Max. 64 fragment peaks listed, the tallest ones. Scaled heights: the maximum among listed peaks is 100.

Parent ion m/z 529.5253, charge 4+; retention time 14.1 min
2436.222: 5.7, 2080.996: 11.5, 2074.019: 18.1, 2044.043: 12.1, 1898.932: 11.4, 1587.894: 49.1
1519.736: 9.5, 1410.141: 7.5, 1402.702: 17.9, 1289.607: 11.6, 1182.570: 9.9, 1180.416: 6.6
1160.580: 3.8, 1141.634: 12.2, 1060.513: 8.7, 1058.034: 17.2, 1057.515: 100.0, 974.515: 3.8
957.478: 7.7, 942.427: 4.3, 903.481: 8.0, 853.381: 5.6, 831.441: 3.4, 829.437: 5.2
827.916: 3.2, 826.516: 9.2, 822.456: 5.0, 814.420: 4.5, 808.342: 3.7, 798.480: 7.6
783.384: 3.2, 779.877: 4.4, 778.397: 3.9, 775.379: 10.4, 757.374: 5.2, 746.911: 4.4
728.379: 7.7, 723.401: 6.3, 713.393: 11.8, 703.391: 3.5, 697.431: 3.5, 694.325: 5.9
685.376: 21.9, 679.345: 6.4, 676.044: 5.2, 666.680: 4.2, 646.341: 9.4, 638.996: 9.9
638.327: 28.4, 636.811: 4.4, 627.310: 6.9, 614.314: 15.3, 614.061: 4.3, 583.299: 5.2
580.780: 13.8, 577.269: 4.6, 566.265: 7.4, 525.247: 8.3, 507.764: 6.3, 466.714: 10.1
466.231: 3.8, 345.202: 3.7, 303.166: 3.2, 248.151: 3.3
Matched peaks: 646.341 y6; 775.379 y7; 903.481 y8; 974.515 y9; 1160.580 y11; 580.780 y11++; 1289.607 y12; 1402.702 y13; 2044.043 y18; 614.314 b5; 713.393 b6; 638.327 b17+++; 676.044 b18+++; 757.374 y7-H2O; 957.478 y9-NH3; 507.764 y10-NH3++; 636.811 y12-NH3++; 1898.932 y17-NH3; 1058.034 parent++
Best hit: AKREEVLEEGAKEARSELA
Match confidence: 0.99
Not ruled out: n/a
PTMs: none
Chemical formula: C88H151N27O33
Calculated monoisotopic mass: 2114.0968 Da
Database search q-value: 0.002
Order not fixed by the main ion series: K2-E5, E9-G10, A14-E17

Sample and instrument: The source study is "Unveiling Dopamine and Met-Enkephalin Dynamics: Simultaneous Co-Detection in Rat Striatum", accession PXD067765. Sample: Rattus norvegicus. No protease digestion was performed before the peptides were measured. Instrument of acquisition: timsTOF Pro 2.